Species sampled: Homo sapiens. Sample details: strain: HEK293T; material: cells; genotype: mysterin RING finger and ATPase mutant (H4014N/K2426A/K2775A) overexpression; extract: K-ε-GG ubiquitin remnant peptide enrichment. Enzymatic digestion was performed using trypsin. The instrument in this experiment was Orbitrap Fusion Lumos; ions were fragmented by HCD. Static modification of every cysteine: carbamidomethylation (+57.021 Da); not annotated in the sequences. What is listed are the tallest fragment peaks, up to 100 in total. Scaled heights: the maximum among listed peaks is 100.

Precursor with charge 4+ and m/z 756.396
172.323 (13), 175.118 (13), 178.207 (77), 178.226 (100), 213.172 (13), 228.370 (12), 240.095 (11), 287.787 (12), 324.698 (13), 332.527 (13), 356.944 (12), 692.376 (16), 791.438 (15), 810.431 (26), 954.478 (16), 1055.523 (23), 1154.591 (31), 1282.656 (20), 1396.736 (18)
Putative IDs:
* DLKPENLLIDQQGYIQVTDFGFAK[+114.0429]R | 0.75
* DLKPENLLIDQQGYLQVTDFGFAK[+114.0429]R | 0.15
Observed mass: 3021.555 Da
Fragment matches, taking the likeliest candidate: y9 (1154.591); b7 (810.431); y8 (1055.523); y10 (1282.656); y5 (692.376); y7 (954.478); y1 (175.118)